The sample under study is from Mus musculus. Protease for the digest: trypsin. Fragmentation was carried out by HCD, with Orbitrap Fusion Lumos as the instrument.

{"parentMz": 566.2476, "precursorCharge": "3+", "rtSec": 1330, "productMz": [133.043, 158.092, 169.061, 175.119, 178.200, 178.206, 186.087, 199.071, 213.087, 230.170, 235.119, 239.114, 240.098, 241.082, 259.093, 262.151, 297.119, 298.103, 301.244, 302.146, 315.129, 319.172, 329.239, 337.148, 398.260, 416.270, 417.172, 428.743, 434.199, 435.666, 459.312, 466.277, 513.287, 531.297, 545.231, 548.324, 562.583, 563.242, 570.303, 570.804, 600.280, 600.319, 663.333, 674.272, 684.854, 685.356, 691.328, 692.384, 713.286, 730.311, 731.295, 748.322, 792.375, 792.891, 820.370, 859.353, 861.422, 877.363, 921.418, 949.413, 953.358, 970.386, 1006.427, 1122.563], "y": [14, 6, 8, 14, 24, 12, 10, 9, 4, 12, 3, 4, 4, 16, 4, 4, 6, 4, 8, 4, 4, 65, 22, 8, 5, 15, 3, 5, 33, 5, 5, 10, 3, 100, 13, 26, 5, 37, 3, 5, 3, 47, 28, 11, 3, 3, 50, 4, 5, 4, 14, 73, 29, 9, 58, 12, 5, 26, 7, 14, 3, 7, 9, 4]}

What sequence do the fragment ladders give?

Neutral precursor mass: 1695.721 Da, from m/z 566.2476 at charge 3+.

We read the y series from the C-terminus, starting from water plus a proton (19.018):
y1 175.119: +156.101 = R
y2 262.151: +87.032 = S
y3 319.172: +57.021 = G
y4 434.199: +115.027 = D
y5 563.242: +129.043 = E
y7 748.322: +185.080 = a gap that may be A + N, or G + Q (this step gives no order)
y8 877.363: +129.041 = E
MH+ - last y ion: 819.37 = an unread stretch

b ions in order from the N-terminus, measured from a proton (1.007):
b1 329.239: +328.232 = V with the terminal +229.16
b2 416.270: +87.031 = S
b3 531.297: +115.027 = D
b4 691.328: +160.031 = C(+57.02)
b5 820.370: +129.042 = E
b6 949.413: +129.043 = E
b7 1006.427: +57.014 = G

Between the cleavages of b 1006.427 and y 563.242, by the precursor mass: 128.07 = Q

The matched peptide is [TMT6plex]-VSDC[Carbamidomethyl]EEGQEDGSR, calculated mass 1695.721 Da.

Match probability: 99%
Labelled peaks: 133.043 = imm(C(cam)) | 158.092 = y1-NH3 | 175.119 = y1 | 186.087 = GQ internal | 230.170 = cleaved tag | 241.082 = EE-H2O internal | 259.093 = EE internal | 262.151 = y2 | 297.119 = EGQ-H2O internal | 301.244 = a1 | 302.146 = y3-NH3 | 315.129 = EGQ internal | 319.172 = y3 | 329.239 = b1 | 337.148 = y6-H2O++ | 398.260 = b2-H2O | 416.270 = b2 | 417.172 = y4-NH3 | 434.199 = y4 | 513.287 = b3-H2O | 531.297 = b3 | 545.231 = y5-H2O | 563.242 = y5 | 663.333 = a4 | 674.272 = y6-NH3 | 691.328 = b4 | 730.311 = y7-H2O | 731.295 = y7-NH3 | 748.322 = y7 | 792.375 = a5 | 820.370 = b5 | 859.353 = y8-H2O | 877.363 = y8 | 921.418 = a6 | 949.413 = b6 | 1006.427 = b7